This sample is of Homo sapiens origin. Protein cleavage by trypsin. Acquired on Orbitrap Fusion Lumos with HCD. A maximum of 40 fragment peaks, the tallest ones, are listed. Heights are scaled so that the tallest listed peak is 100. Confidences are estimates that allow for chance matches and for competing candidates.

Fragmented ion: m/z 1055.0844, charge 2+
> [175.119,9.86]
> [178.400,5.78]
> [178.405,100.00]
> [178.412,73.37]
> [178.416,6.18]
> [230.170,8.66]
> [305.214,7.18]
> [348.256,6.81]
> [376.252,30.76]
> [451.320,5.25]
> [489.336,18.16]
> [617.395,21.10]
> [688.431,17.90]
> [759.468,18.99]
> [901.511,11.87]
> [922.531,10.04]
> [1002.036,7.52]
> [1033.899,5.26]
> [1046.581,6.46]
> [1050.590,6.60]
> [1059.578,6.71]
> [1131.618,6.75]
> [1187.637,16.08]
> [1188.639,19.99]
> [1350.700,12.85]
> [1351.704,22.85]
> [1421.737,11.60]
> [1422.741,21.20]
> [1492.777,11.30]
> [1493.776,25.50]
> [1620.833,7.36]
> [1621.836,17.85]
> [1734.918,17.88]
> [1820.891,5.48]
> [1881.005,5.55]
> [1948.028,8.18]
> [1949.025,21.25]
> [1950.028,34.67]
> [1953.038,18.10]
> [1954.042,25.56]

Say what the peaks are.
175.119 y1, 901.511 y9, 1059.578 y11, 1187.637 y13, 1350.700 y14, 1421.737 y15, 1492.777 y16, 1620.833 y17, 376.252 b1, 489.336 b2, 617.395 b3, 688.431 b4, 759.468 b5, 922.531 b6, 1050.590 b8, 348.256 a1, 305.214 intact tag, 1188.639 y13 isotope

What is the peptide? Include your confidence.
{"[+304.2071]-ALQAAYGASAPSVTSAALR": 0.99}

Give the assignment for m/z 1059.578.
The ion at m/z 1059.578 is y11, corresponding to the last 11 residues (SAPSVTSAALR), charge 1+.

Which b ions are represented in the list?
b1, b2, b3, b4, b5, b6 and b8.

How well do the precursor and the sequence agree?
The expected m/z is 1055.0848, making the error -0.4 ppm.